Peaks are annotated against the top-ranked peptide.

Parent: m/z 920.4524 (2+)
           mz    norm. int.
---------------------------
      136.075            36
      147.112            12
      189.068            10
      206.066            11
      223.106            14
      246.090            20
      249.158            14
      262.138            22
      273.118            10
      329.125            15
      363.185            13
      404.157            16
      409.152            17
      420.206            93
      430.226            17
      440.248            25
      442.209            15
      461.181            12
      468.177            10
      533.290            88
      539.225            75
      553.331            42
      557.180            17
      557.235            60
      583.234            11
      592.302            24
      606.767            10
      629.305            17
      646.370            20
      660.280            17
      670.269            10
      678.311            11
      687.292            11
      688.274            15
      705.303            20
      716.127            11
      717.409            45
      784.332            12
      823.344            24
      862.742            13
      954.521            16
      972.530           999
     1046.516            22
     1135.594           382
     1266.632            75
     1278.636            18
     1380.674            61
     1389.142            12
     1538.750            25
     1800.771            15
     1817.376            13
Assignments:
- 147.112: y1 +K
- 262.138: y2 +D
- 363.185: y3 +T
- 420.206: y4 +G
- 533.290: y5 +L
- 646.370: y6 +L
- 717.409: y7 +A
- 972.530: y10 +PSA
- 1135.594: y11 +Y
- 1266.632: y12 +M
- 1380.674: y13 +N
- 1538.750: y15 +GT
- 705.303: b7
- 954.521: y10-H2O
- 442.209: b5-H2O
- 557.235: b6-NH3
- 687.292: b7-H2O
- 688.274: b7-NH3
- 189.068: int GM
- 246.090: int NM
- 273.118: int GTN
- 404.157: int MGTN
- 409.152: int NMY
- 440.248: int PSAAL
- 553.331: int PSAALL
- 136.075: immonium Y
Ranking:
- LGMGTNMYPSAALLGTDK	0.99
Mods: none; Elemental formula: C79H130N20O26S2; Share of listed intensity explained: 83%; Residues whose order the peaks leave open: L1-M3, G4-T5, P9-A11

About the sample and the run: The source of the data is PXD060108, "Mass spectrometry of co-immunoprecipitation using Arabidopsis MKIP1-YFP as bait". Taxonomy: Arabidopsis thaliana. Digestion: trypsin. Measurements were performed with Q Exactive as the instrument. Fragment peaks have been charge-reduced to 1+ wherever their charge could be determined.